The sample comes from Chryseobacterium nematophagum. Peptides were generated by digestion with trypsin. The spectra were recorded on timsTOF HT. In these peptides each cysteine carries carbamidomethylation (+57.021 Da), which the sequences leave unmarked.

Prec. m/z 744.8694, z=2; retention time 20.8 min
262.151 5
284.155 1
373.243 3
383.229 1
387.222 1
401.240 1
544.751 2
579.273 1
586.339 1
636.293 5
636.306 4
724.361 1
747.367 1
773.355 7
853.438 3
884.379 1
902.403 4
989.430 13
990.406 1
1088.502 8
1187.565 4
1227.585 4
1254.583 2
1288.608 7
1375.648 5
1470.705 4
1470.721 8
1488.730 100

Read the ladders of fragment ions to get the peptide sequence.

Precursor m/z 744.8694 at 2+ works out to 1487.724 Da neutral mass.

y series, read from the C-terminus, beginning at water plus a proton (19.018):
y2 262.151: +243.133 = tentatively D + K, or R + S, order unknown
y? 579.273: +317.122 = tentatively M + W, order unknown
y? 636.293: +57.020 = G
y? 773.355: +137.062 = H
y? 902.403: +129.048 = E
y? 989.430: +87.027 = S
y? 1088.502: +99.072 = V
y? 1187.565: +99.063 = V
y? 1288.608: +101.043 = T
y? 1375.648: +87.040 = S
MH+ - last y ion: 113.08 = L/I

Start at 1.007 (a proton) and follow the b series from the N-terminus:
b? 401.240: +400.233 = a gap (residues unknown)
b? 853.438: +452.198 = a gap (residues unknown)
b? 1227.585: +374.147 = a gap (residues unknown)
Between the last b ion and the whole peptide (MH+ - H2O): 243.14 = tentatively D + K, or R + S, order unknown

Putting the steps together: LSTVVSEHG[317.122][243.133]. This is not a full sequence. Read L as L or I.

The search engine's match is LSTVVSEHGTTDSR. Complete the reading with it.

The gap of 317.122 is TTD, calculated 317.122.
The gap of 243.133 is SR, calculated 243.133.
Peptide mass: 1487.722 Da (calculated).

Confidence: almost certain
Matched peaks:
ion	m/z
y2	262.151
a4	373.243
b4-18	383.229
int. STVV	387.222
b4	401.240
y10^2+	544.751
y5	579.273
y6	636.293
y7	773.355
b8	853.438
y8-18	884.379
y8	902.403
y9	989.430
y10	1088.502
y11	1187.565
b12	1227.585
y12	1288.608
y13	1375.648
p	1488.730